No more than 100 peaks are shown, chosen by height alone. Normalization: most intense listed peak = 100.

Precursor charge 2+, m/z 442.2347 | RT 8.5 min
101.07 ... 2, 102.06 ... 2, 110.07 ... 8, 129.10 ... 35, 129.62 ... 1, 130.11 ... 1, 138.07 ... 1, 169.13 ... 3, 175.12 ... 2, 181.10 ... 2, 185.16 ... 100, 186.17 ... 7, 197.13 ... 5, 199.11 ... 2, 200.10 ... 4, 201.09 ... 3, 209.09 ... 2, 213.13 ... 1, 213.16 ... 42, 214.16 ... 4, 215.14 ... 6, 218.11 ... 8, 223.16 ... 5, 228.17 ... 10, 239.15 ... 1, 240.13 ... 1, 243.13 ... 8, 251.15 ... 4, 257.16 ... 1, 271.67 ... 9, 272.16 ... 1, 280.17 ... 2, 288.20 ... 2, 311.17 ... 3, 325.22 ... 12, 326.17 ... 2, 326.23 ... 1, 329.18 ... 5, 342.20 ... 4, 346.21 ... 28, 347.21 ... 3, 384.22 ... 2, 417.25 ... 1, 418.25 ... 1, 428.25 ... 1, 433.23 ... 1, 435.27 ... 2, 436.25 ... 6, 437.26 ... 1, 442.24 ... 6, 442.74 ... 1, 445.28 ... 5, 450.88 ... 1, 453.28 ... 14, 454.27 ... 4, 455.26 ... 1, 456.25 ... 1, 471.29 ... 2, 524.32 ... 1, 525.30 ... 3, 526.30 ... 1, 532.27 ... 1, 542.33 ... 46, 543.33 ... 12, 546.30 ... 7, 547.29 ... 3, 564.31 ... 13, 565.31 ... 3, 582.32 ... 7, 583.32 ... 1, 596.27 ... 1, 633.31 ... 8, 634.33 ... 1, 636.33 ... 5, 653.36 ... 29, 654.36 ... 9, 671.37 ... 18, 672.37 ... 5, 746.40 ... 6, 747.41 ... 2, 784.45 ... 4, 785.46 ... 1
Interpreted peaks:
175.12	y1
288.20	y2
417.25	y3
532.27	y4
633.31	y5
746.40	y6
251.15	b2
596.27	b5
223.16	a2
433.23	parent-H2O++
442.24	parent++
102.06	imm E
110.07	imm H
442.74	parent++ M+1
747.41	y6 M+1
Likeliest peptide: HLTDELR
Certainty: probable, 90%
Modifications: none
Calculated monoisotopic mass: 882.4559 Da
Cleavages seen: 6 of 6
Source protein: LacI family transcriptional regulator (CPZ25_001705, A0A4V1GLK2)
Protein positions: 126-132
Neutral mass: 882.455 Da

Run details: The specimen is from Eubacterium maltosivorans. Sample details: material: cells; medium: basal medium with 2.5 g/L peptone and 2.5 g/L yeast extract; treatment: betaine; dose: 20 mM; time: late exponential phase. Digestion of the proteins employed trypsin. Which instrument and fragmentation? Orbitrap Exploris 480 and HCD.